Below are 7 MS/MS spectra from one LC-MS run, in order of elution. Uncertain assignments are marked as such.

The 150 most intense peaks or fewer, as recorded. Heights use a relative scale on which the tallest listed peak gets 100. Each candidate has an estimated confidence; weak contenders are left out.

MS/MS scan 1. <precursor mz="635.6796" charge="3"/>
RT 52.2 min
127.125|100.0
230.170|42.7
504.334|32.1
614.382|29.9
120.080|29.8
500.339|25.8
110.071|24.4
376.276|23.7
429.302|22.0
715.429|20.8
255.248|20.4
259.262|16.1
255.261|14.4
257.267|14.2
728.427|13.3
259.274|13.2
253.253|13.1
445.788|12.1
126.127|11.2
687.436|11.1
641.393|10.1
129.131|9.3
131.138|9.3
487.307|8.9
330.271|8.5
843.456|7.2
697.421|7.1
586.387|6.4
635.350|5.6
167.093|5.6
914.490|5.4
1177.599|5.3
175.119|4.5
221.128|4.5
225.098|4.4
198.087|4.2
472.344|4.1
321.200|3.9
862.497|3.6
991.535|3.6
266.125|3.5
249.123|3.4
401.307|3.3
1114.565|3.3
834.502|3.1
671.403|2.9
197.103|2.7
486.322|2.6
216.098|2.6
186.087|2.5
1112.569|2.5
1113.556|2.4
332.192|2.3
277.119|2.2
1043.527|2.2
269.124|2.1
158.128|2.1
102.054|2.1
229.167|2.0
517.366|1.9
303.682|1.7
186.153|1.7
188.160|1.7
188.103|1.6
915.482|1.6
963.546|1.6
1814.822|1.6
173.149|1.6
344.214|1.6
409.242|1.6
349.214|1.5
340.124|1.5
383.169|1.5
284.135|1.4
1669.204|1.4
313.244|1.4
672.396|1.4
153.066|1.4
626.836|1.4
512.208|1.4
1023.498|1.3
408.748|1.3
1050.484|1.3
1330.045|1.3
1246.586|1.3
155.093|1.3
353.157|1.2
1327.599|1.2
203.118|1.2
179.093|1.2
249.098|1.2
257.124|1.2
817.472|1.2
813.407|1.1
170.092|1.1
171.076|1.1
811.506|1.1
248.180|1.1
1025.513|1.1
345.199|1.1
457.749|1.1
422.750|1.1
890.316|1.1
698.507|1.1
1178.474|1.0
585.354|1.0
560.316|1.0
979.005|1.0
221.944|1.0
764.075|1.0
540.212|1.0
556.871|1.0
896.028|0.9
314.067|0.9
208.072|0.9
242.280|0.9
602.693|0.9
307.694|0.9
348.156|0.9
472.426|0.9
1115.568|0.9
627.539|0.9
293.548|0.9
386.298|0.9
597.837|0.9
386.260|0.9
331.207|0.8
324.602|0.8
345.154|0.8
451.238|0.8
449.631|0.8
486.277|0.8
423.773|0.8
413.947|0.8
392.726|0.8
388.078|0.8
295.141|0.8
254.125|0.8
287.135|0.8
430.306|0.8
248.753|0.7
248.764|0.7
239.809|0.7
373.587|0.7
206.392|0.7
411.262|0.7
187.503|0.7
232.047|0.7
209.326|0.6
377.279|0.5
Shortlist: {"K(tmt)AANTFEADSHQK(tmt)": "very high, 99%"}
Mods: a TMT 6/10/11-plex tag on K1 and a TMT 6/10/11-plex tag on K13
Identified fragments: 376.276 y1; 504.334 y2; 641.393 y3; 321.200 y3²⁺; 728.427 y4; 843.456 y5; 914.490 y6; 457.749 y6²⁺; 1043.527 y7; 429.302 b2; 500.339 b3; 614.382 b4; 307.694 b4²⁺; 715.429 b5; 862.497 b6; 991.535 b7; 1177.599 b9; 486.322 y2-H2O; 487.307 y2-NH3; 1025.513 y7-H2O; 697.421 b5-H2O; 349.214 b5-H2O²⁺; 422.750 b6-H2O²⁺; 330.271 a1; 401.307 a2; 472.344 a3; 586.387 a4; 687.436 a5; 834.502 a6; 963.546 a7; 186.087 internal AN; 188.103 internal NT-CO; 197.103 internal SH-CO; 198.087 internal NT-H2O; 216.098 internal NT; 221.128 internal TF-CO; 225.098 internal SH; 249.123 internal TF; 257.124 internal AAN; 266.125 internal HQ; 269.124 internal ANT-H2O; 277.119 internal FE; 287.135 internal ANT; 340.124 internal DSH; 348.156 internal FEA; 353.157 internal SHQ; 102.054 Imm-E; 110.071 Imm-H; 120.080 Imm-F; 230.170 cleaved tag; 126.127 reporter ion; 127.125 reporter ion; 129.131 reporter ion; 131.138 reporter ion; 377.279 y1+i; 430.306 b2+i

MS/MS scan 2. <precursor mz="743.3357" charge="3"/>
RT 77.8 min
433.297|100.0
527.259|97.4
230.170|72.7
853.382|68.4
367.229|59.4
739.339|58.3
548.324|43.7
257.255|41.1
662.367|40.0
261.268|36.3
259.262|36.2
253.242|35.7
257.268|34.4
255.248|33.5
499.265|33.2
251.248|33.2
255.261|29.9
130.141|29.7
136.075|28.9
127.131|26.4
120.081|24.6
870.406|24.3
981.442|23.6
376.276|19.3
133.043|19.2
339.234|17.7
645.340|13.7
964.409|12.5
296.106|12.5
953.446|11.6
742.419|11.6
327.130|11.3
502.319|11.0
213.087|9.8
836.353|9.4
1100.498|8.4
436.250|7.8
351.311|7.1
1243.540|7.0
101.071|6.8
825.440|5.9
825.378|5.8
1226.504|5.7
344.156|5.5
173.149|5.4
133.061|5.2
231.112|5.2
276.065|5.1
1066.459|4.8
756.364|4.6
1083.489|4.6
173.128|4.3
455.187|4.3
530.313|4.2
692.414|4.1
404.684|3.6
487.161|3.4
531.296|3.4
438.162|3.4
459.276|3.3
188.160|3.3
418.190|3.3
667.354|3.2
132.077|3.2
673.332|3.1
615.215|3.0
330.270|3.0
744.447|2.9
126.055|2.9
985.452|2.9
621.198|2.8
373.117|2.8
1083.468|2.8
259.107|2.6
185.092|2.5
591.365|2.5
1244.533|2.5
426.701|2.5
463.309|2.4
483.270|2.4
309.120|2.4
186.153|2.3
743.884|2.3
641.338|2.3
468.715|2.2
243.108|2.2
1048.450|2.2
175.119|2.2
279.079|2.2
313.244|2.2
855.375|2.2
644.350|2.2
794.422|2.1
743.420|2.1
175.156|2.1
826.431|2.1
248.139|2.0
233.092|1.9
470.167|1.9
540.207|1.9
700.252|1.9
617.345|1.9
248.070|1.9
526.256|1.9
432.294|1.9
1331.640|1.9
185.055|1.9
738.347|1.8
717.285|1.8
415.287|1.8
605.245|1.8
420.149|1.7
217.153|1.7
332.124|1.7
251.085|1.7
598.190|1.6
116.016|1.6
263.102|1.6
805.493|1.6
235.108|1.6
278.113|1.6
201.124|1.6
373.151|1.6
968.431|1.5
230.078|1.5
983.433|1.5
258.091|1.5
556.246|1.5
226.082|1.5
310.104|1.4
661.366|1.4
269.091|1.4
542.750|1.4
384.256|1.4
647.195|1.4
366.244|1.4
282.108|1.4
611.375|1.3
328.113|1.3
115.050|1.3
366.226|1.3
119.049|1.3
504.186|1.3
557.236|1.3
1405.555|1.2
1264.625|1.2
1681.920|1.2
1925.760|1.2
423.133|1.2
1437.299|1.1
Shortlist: {"(tmt)-HC(cam)PDNQFDC(cam)YNN(deam)GK(tmt)": "very high, 99%"}
Mods: a TMT 6/10/11-plex tag on the N-terminus, carbamidomethylation on C2, carbamidomethylation on C9, deamidation on N12 and a TMT 6/10/11-plex tag on K14
Identified fragments: 376.276 y1; 433.297 y2; 217.153 y2²⁺; 548.324 y3; 662.367 y4; 985.452 y6; 367.229 b1; 527.259 b2; 739.339 b4; 853.382 b5; 981.442 b6; 1243.540 b8; 415.287 y2-H2O; 530.313 y3-H2O; 531.296 y3-NH3; 645.340 y4-NH3; 968.431 y6-NH3; 1083.468 y7-NH3; 836.353 b5-NH3; 418.190 b5-H2O²⁺; 964.409 b6-NH3; 556.246 b7-NH3²⁺; 1226.504 b8-NH3; 339.234 a1; 499.265 a2; 953.446 a6; 185.092 internal PD-CO; 213.087 internal PD; 230.078 internal DN; 235.108 internal FD-CO; 243.108 internal NQ; 248.070 internal DC(cam)-CO; 258.091 internal C(cam)P; 263.102 internal FD; 276.065 internal DC(cam); 278.113 internal YN; 327.130 internal PDN; 373.117 internal C(cam)PD; 423.133 internal FDC(cam); 455.187 internal PDNQ; 487.161 internal C(cam)PDN; 717.285 internal PDNQFD; 101.071 Imm-Q; 120.081 Imm-F; 133.043 Imm-C(cam); 136.075 Imm-Y; 230.170 cleaved tag; 127.131 reporter ion; 130.141 reporter ion; 1244.533 b8+i

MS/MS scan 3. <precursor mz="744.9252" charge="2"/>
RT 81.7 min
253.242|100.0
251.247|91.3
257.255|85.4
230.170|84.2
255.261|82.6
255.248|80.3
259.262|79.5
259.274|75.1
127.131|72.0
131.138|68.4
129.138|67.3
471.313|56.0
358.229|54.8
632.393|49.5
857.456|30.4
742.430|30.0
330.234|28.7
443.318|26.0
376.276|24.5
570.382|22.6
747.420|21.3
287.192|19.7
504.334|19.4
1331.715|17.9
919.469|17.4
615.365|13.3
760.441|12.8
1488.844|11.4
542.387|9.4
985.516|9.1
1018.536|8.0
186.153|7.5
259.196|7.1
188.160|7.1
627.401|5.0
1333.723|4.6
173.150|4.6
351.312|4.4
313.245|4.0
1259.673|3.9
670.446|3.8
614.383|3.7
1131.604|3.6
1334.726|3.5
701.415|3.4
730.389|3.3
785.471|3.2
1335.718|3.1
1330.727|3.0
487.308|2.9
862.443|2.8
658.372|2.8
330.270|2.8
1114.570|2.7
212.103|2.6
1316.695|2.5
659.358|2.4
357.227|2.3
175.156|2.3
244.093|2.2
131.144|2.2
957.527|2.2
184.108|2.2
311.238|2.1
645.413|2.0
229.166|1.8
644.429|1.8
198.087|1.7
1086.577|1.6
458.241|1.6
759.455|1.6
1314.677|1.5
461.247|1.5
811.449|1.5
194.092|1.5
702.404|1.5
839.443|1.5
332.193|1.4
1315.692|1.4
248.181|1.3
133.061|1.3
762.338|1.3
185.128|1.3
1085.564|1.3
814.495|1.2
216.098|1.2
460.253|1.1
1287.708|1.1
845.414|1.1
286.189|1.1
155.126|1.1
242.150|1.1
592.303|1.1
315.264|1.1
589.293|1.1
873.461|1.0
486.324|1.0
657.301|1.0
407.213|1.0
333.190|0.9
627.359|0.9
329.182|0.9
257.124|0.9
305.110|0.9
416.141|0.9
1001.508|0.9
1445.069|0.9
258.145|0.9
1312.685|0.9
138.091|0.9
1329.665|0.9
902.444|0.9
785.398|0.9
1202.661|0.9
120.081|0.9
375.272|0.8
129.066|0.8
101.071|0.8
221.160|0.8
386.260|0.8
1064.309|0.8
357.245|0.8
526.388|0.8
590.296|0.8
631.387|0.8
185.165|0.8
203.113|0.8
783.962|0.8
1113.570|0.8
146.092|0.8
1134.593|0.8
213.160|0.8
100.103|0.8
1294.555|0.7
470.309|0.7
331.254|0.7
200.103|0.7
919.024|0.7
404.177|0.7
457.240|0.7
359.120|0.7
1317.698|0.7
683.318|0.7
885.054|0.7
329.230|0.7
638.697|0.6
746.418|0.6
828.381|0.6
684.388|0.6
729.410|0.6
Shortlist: {"(tmt)-GALVGDN(deam)QQK(tmt)": "very high, 99%"}
Mods: a TMT 6/10/11-plex tag on the N-terminus, deamidation on N7 and a TMT 6/10/11-plex tag on K10
Identified fragments: 376.276 y1; 504.334 y2; 632.393 y3; 747.420 y4; 862.443 y5; 919.469 y6; 1018.536 y7; 1202.661 y9; 287.192 b1; 358.229 b2; 471.313 b3; 570.382 b4; 627.401 b5; 742.430 b6; 857.456 b7; 985.516 b8; 1113.570 b9; 486.324 y2-H2O; 487.308 y2-NH3; 614.383 y3-H2O; 615.365 y3-NH3; 729.410 y4-H2O; 730.389 y4-NH3; 845.414 y5-NH3; 902.444 y6-NH3; 1001.508 y7-NH3; 839.443 b7-H2O; 259.196 a1; 330.234 a2; 443.318 a3; 542.387 a4; 957.527 a8; 1488.844 p; 359.120 internal DN(deam)Q; 416.141 internal GDN(deam)Q; 101.071 Imm-Q; 230.170 cleaved tag; 127.131 reporter ion; 129.138 reporter ion; 131.138 reporter ion; 131.144 reporter ion

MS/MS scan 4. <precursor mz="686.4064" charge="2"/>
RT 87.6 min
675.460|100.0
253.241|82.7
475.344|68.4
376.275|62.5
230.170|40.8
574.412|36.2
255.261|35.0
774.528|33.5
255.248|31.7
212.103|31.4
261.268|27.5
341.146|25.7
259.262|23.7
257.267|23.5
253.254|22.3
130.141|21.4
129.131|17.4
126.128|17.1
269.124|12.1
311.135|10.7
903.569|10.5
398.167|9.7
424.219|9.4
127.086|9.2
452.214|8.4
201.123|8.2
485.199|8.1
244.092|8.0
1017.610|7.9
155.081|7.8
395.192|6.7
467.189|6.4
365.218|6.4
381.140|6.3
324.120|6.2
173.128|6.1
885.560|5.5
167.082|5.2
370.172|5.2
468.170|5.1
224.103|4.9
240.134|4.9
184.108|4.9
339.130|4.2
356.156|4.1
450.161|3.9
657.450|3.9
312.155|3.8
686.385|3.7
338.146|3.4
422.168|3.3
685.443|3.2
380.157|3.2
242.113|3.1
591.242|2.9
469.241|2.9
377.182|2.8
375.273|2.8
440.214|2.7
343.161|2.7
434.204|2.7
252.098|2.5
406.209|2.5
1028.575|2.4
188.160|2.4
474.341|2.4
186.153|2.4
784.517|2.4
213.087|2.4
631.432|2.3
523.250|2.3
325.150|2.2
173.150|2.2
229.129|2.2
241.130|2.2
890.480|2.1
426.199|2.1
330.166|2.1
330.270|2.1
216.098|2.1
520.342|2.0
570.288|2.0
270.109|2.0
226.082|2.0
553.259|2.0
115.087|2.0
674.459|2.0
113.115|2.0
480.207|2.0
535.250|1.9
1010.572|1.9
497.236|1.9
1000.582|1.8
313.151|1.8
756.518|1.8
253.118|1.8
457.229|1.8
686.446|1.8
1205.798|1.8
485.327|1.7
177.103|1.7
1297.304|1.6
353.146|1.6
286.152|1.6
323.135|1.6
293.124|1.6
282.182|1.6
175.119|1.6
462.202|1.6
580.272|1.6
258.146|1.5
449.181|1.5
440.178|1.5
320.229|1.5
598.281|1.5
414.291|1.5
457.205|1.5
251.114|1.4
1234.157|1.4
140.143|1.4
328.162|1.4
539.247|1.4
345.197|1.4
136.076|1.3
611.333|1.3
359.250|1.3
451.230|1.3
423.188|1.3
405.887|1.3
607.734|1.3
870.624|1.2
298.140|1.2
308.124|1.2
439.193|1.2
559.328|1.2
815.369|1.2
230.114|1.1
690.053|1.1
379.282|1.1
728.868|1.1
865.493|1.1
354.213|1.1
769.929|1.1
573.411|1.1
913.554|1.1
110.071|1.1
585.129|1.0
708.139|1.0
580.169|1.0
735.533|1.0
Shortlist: {"ISGPNEVTVVK(tmt)": "very high, 99%"}
Mods: a TMT 6/10/11-plex tag on K11
Identified fragments: 376.275 y1; 475.344 y2; 574.412 y3; 675.460 y4; 774.528 y5; 903.569 y6; 1017.610 y7; 201.123 b2; 258.146 b3; 469.241 b5; 598.281 b6; 359.250 y1-NH3; 657.450 y4-H2O; 756.518 y5-H2O; 885.560 y6-H2O; 1000.582 y7-NH3; 240.134 b3-H2O; 451.230 b5-H2O; 452.214 b5-NH3; 580.272 b6-H2O; 173.128 a2; 570.288 a6; 224.103 internal SGP-H2O; 242.113 internal SGP; 269.124 internal GPN; 312.155 internal EVT-H2O; 323.135 internal PNE-H2O; 325.150 internal NEV-H2O; 330.166 internal EVT; 341.146 internal PNE; 343.161 internal NEV; 356.156 internal SGPN; 398.167 internal GPNE; 440.214 internal PNEV; 230.170 cleaved tag; 126.128 reporter ion; 129.131 reporter ion; 130.141 reporter ion

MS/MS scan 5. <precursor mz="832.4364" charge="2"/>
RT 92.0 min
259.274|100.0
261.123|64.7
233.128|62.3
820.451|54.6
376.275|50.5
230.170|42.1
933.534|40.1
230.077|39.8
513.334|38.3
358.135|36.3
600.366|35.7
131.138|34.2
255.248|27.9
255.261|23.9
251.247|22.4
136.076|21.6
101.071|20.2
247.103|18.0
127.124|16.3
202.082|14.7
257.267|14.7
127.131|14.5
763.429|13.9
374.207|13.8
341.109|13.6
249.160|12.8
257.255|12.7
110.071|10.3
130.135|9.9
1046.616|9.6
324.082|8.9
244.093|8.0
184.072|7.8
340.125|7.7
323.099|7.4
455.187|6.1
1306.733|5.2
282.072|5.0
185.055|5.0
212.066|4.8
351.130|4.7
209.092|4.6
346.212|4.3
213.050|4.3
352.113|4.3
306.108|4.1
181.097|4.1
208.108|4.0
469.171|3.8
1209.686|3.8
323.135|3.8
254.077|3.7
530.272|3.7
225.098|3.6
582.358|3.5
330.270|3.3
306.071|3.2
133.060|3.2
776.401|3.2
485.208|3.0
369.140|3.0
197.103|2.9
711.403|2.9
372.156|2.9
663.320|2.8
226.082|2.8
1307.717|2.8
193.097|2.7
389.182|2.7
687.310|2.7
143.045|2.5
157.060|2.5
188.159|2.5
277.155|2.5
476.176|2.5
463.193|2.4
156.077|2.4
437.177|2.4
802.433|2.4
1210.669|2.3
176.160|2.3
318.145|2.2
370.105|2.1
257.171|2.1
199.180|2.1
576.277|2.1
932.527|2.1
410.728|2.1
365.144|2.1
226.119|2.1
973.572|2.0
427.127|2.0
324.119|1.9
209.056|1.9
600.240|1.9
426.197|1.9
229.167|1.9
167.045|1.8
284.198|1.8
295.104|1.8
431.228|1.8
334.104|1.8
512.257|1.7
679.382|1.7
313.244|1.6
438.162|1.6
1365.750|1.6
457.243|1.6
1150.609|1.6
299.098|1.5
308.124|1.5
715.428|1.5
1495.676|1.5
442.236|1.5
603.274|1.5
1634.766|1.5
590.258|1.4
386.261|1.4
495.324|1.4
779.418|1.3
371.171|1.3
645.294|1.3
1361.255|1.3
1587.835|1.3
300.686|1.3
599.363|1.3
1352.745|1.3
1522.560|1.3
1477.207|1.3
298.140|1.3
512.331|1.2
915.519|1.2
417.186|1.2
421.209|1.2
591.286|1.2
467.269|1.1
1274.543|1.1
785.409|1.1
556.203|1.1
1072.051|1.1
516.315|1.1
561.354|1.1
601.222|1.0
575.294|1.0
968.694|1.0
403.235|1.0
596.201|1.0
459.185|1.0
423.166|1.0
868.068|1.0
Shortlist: {"NDQPYILGYSHK(tmt)": "very high, 99%"}
Mods: a TMT 6/10/11-plex tag on K12
Identified fragments: 376.275 y1; 513.334 y2; 600.366 y3; 763.429 y4; 820.451 y5; 933.534 y6; 467.269 y6²⁺; 1046.616 y7; 1209.686 y8; 1306.733 y9; 230.077 b2; 358.135 b3; 455.187 b4; 495.324 y2-H2O; 582.358 y3-H2O; 802.433 y5-H2O; 915.519 y6-H2O; 212.066 b2-H2O; 213.050 b2-NH3; 340.125 b3-H2O; 341.109 b3-NH3; 437.177 b4-H2O; 438.162 b4-NH3; 600.240 b5-H2O; 601.222 b5-NH3; 202.082 a2; 284.198 internal ILG; 308.124 internal GYS; 374.207 internal PYI; 389.182 internal QPY; 421.209 internal LGYS; 101.071 Imm-Q; 110.071 Imm-H; 136.076 Imm-Y; 230.170 cleaved tag; 127.124 reporter ion; 127.131 reporter ion; 130.135 reporter ion; 131.138 reporter ion

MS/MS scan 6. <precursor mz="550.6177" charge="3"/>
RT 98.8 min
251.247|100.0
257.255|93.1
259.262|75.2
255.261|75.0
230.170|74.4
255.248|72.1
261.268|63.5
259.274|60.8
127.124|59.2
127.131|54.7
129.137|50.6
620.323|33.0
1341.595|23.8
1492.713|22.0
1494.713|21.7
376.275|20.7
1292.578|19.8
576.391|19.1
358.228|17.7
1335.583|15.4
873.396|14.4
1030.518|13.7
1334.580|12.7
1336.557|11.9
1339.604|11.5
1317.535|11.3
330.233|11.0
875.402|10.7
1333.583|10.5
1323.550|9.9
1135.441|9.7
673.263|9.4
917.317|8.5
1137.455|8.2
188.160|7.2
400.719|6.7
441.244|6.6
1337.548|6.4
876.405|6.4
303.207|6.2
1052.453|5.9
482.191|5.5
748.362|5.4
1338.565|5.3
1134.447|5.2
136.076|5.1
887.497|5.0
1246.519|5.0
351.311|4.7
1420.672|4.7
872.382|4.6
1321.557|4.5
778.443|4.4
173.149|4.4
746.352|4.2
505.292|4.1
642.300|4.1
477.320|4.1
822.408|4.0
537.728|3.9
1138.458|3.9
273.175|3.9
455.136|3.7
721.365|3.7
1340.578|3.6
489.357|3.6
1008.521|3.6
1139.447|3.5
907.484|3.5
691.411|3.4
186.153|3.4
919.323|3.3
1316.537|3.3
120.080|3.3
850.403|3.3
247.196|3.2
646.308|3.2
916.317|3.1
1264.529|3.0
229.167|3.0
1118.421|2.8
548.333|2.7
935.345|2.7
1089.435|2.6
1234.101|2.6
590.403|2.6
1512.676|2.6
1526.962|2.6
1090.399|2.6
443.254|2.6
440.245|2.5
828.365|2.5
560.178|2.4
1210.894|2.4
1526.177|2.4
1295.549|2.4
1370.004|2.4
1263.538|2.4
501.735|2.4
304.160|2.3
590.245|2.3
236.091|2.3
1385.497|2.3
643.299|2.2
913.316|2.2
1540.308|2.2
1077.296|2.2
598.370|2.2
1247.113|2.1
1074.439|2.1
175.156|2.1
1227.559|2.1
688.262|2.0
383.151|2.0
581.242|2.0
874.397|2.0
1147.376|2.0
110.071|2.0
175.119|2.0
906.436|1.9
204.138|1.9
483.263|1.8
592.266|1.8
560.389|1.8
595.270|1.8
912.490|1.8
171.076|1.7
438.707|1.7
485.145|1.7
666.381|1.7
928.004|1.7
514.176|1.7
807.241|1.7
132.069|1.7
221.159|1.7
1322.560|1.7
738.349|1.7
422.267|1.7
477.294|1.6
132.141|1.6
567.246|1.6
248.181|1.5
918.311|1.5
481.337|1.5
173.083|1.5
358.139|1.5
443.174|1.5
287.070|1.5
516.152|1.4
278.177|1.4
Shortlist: {"(tmt)-QFDTESDSLK(tmt) plus a sodium ion in place of a proton (+21.982 Da), site not determined": "low, 40%"}
Identified fragments: 376.275 y1; 489.357 y2; 576.391 y3; 691.411 y4; 778.443 y5; 1030.518 y7; 358.228 b1; 505.292 b2; 620.323 b3; 721.365 b4; 872.382 b5; 1074.439 b7; 330.233 a1; 477.294 a2; 120.080 Imm-F; 230.170 cleaved tag; 127.124 reporter ion; 127.131 reporter ion; 129.137 reporter ion

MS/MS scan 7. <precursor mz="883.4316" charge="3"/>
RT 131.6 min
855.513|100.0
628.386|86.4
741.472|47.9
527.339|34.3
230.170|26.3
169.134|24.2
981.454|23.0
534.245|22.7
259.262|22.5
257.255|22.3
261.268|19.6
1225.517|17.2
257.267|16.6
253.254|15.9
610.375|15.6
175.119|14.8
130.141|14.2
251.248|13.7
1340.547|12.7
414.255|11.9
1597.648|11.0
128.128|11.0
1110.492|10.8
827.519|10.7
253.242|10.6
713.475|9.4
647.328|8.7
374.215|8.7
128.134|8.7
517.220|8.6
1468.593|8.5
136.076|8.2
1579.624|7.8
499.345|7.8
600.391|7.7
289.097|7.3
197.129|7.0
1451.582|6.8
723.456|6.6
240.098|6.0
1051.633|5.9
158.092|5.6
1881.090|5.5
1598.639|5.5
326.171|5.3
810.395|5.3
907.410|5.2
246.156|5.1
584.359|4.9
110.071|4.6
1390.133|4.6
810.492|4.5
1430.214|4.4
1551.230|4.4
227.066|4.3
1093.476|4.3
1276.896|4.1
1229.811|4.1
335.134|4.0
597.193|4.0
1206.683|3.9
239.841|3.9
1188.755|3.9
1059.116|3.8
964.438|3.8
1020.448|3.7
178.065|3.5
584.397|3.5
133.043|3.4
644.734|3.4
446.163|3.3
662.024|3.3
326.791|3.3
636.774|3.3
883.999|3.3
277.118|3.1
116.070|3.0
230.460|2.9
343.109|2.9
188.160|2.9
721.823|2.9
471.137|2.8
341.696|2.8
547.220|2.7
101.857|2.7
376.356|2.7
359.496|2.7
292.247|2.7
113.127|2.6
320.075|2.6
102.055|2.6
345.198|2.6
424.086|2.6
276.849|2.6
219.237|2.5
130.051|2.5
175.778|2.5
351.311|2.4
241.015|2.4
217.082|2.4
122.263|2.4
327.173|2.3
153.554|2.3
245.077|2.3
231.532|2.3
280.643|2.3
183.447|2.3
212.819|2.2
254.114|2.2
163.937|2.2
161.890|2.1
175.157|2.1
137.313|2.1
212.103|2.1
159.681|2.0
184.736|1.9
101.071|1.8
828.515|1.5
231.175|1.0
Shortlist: {"(tmt)-PSLTINPVEQDDEGNYIC(cam)QAR": "very high, 99%"}
Mods: a TMT 6/10/11-plex tag on the N-terminus and carbamidomethylation on C18
Identified fragments: 175.119 y1; 246.156 y2; 374.215 y3; 534.245 y4; 647.328 y5; 810.395 y6; 981.454 y8; 1110.492 y9; 1225.517 y10; 1340.547 y11; 1468.593 y12; 1597.648 y13; 414.255 b2; 527.339 b3; 628.386 b4; 741.472 b5; 855.513 b6; 1051.633 b8; 158.092 y1-NH3; 517.220 y4-NH3; 907.410 y7-NH3; 964.438 y8-NH3; 1093.476 y9-NH3; 1451.582 y12-NH3; 1579.624 y13-H2O; 610.375 b4-H2O; 723.456 b5-H2O; 499.345 a3; 600.391 a4; 713.475 a5; 827.519 a6; 169.134 internal PV-CO; 197.129 internal PV; 212.103 internal NP; 217.082 internal DE-CO; 227.066 internal DE-H2O; 245.077 internal DE; 289.097 internal C(cam)Q; 326.171 internal PVE; 335.134 internal GNY; 101.071 Imm-Q; 102.055 Imm-E; 133.043 Imm-C(cam); 136.076 Imm-Y; 230.170 cleaved tag; 128.128 reporter ion; 128.134 reporter ion; 130.141 reporter ion; 231.175 cleaved tag+i; 327.173 internal PVE+i; 828.515 a6+i; 1598.639 y13+i

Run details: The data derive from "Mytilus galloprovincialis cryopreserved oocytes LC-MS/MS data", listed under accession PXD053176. Sampled organism(s): Mytilus galloprovincialis. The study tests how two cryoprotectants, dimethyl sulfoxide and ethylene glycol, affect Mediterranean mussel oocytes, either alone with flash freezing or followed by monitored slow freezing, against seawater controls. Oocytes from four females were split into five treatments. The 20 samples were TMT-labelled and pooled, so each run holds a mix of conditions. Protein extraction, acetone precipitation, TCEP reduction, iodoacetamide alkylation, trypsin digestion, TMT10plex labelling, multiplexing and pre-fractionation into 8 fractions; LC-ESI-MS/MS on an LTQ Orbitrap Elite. Conditions of this sample: material: oocytes; multiplexed conditions: seawater control, DMSO 1.5 M, ethylene glycol 1.5 M, each cryoprotectant with flash freezing or monitored slow freezing; fraction: 3. Protease used: trypsin. The peptides were measured on LTQ Orbitrap Elite.